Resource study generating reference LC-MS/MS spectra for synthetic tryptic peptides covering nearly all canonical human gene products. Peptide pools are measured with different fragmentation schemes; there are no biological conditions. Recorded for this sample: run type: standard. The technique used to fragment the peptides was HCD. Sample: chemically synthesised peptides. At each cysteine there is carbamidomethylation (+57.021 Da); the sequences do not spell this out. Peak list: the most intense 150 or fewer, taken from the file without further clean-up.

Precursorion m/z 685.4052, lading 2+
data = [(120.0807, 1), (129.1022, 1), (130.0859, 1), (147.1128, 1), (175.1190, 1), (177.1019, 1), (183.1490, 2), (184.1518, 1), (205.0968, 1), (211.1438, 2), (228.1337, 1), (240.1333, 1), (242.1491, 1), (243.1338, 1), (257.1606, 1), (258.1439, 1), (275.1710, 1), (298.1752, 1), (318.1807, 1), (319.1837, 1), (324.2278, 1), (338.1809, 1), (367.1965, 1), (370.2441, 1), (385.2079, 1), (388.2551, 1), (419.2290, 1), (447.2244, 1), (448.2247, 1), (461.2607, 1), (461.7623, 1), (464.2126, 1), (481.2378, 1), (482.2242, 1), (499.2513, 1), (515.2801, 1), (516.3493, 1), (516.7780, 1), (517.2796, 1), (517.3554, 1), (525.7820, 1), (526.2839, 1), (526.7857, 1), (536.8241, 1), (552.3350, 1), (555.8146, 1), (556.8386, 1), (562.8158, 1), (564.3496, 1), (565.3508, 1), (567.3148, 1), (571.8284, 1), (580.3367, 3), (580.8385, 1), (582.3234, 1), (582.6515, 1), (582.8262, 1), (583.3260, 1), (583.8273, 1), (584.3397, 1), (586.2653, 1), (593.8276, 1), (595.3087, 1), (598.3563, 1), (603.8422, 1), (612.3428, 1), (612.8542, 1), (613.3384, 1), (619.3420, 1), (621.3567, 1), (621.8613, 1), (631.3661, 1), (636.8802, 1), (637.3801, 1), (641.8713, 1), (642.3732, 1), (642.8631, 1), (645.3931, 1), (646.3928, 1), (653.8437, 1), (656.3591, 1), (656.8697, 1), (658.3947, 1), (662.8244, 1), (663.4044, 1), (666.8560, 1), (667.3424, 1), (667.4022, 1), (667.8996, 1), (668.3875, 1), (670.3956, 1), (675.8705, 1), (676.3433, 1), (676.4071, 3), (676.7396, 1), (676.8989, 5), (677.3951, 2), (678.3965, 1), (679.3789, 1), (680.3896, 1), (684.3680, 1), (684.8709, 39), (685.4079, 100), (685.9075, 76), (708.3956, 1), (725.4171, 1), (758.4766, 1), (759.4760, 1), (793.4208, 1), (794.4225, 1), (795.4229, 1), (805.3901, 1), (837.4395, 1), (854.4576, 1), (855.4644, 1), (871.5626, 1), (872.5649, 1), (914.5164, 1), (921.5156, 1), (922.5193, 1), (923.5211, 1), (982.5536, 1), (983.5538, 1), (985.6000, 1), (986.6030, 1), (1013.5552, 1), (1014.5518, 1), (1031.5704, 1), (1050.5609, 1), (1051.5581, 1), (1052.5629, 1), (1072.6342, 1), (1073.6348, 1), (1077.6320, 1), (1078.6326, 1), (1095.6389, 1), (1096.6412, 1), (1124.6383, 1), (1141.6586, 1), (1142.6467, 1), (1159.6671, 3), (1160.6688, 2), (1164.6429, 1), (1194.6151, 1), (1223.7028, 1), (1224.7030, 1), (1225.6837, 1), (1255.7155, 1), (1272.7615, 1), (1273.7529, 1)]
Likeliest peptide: PLSSNLLEKLQK
Est. probability: 0.99
Modifications: none
Theoretical neutral mass: 1368.7977 Da
Mass error: -1.3 ppm
Explained intensity: 78%
Measured neutral mass: 1368.796 Da
Peak labels: 147.1128: y1 +K; 275.1710: y2 +Q; 388.2551: y3 +L; 516.3493: y4 +K; 645.3931: y5 +E; 758.4766: y6 +L; 871.5626: y7 +L; 985.6000: y8 +N; 1072.6342: y9 +S; 536.8241: y9²⁺; 1159.6671: y10 +S; 580.3367: y10²⁺; 1272.7615: y11 +L; 636.8802: y11²⁺; 211.1438: b2 +PL; 298.1752: b3 +S; 385.2079: b4 +S; 499.2513: b5 +N; 725.4171: b7 +LL; 854.4576: b8 +E; 982.5536: b9 +K; 1095.6389: b10 +L; 1223.7028: b11 +Q; 129.1022: y1-H2O; 130.0859: y1-NH3; 257.1606: y2-H2O; 258.1439: y2-NH3; 370.2441: y3-H2O; 1141.6586: y10-H2O; 1142.6467: y10-NH3; 571.8284: y10-NH3²⁺; 1255.7155: y11-NH3; 367.1965: b4-H2O; 481.2378: b5-H2O; 482.2242: b5-NH3; 595.3087: b6-NH3; 708.3956: b7-NH3; 837.4395: b8-NH3; 1077.6320: b10-H2O; 603.8422: b11-NH3²⁺; 183.1490: a2; 676.4071: parent-H2O²⁺; 676.8989: parent-NH3²⁺; 685.4079: parent²⁺; 228.1337: internal NL; 242.1491: internal LQ; 243.1338: internal LE; 184.1518: a2 13C; 517.3554: y4 13C; 580.8385: y10²⁺ 13C; 637.3801: y11²⁺ 13C; 646.3928: y5 13C; 677.3951: parent-NH3²⁺ 13C; 685.9075: parent²⁺ 13C; 759.4760: y6 13C; 855.4644: b8 13C; 872.5649: y7 13C; 983.5538: b9 13C; 986.6030: y8 13C; 1073.6348: y9 13C; 1078.6326: b10-H2O 13C; 1096.6412: b10 13C; 1160.6688: y10 13C; 1224.7030: b11 13C